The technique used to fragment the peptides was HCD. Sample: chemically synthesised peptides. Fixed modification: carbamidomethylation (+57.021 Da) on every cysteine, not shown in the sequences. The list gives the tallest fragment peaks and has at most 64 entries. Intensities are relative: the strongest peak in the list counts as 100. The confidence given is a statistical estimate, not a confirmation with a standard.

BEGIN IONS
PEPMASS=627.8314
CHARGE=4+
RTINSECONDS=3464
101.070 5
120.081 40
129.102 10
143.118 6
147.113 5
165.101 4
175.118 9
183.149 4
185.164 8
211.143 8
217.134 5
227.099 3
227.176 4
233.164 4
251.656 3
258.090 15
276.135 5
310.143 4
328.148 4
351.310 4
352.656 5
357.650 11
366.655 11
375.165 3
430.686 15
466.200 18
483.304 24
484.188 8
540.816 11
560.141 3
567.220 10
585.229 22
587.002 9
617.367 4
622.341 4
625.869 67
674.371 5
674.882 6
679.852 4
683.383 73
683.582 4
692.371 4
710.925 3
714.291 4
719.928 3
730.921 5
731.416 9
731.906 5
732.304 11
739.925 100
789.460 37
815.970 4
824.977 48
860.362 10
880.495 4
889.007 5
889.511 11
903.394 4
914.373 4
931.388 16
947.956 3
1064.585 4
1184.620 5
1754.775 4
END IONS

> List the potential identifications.
PCPETFQAVLDGLDALLTHRVR (prob. 99%)

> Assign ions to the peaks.
101.07 [Imm-Q] | 120.08 [Imm-F] | 175.12 [y1] | 227.18 [internal LL] | 258.09 [b2] | 276.14 [internal FQ] | 328.15 [internal PET] | 483.30 [y8²⁺] | 484.19 [b4] | 540.82 [y9²⁺] | 567.22 [b5-H2O] | 585.23 [b5] | 625.87 [y11²⁺] | 674.37 [y12-H2O²⁺] | 683.38 [y12²⁺] | 714.29 [b6-H2O] | 730.92 [y13-H2O²⁺] | 731.42 [y13-NH3²⁺] | 732.30 [b6] | 739.93 [y13²⁺] | 789.46 [y14²⁺] | 815.97 [y15-H2O²⁺] | 824.98 [y15²⁺] | 860.36 [b7] | 880.50 [y16-NH3²⁺] | 889.01 [y16²⁺] | 914.37 [b8-NH3]